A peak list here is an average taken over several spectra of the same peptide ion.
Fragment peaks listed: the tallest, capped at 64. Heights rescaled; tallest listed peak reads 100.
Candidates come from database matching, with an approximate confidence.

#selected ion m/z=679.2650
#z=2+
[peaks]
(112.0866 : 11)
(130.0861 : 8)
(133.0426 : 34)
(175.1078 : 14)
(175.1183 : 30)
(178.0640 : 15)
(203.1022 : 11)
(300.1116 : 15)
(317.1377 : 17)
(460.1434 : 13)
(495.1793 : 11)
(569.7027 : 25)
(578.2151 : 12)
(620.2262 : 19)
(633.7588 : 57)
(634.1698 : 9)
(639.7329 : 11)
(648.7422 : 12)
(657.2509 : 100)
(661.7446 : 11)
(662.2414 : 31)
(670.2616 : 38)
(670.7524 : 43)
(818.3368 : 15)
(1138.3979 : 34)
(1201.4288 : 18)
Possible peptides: {"TTC(+57.02)C(+57.02)RPSC(+57.02)C(+57.02)R": "90%"}
Elemental formula: C48H84N20O18S4 | Matched intensity: 56% | Organism: Homo sapiens | Order not shown by the fragments: C3-S7
What each peak is: 175.1183 = y1 | 495.1793 = y3 | 578.2151 = y8^2 | 203.1022 = b2 | 317.1377 = y2-18 | 818.3368 = y6-17 | 1138.3979 = y8-17 | 569.7027 = y8-17^2 | 620.2262 = y9-17^2 | 662.2414 = b5-17 | 175.1078 = a2 | 670.2616 = precursor-18^2 | 670.7524 = precursor-17^2 | 112.0866 = R-17 immonium | 133.0426 = C(cam) immonium

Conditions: Sampled organism(s): Homo sapiens. For these spectra the fragmentation method was HCD.